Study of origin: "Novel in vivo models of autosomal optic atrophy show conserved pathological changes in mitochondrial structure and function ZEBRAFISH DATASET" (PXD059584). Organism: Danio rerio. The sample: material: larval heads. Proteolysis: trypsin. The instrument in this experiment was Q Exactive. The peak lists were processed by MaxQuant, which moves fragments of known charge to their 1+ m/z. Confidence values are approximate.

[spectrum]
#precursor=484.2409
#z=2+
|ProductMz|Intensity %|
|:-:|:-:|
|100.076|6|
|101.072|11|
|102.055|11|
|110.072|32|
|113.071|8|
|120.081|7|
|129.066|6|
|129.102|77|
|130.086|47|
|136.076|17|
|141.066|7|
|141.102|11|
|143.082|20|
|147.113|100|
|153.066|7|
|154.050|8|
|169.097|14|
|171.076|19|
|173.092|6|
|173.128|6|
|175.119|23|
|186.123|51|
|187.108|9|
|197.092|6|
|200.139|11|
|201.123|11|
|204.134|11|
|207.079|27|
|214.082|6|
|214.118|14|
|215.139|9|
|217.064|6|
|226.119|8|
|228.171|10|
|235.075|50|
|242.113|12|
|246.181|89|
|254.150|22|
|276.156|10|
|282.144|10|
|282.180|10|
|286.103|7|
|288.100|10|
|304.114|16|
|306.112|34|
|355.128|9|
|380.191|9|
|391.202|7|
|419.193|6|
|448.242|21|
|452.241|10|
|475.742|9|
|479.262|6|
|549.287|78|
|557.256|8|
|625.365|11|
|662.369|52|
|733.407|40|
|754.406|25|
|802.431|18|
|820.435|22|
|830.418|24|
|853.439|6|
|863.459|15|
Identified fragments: y1-H2O (129.10); y1-NH3 (130.09); y1 (147.11); b2-CH4SO (171.08); a2 (207.08); int. LT (215.14); b2-H2O (217.06); y2-H2O (228.17); b2 (235.08); b3-CH4SO (242.11); y2 (246.18); int. TSD-H2O (286.10); b3-H2O (288.10); int. TSD (304.11); b3 (306.11); a4 (391.20); b4 (419.19); y4 (448.24); p-CH4SO^2 (452.24); y5 (549.29); y6 (662.37); y7 (733.41); y8-H2O (802.43); y8 (820.44)
Top candidate: M(+15.99)SALTSDVK
Estimated confidence: very strong
Theoretical neutral mass: 966.4692 Da | Mass error: -2.0 ppm | Cleavages seen: 7 of 8 | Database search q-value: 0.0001 | Protein: Nebulin isoform X1 (neb, A0AC58GGB3)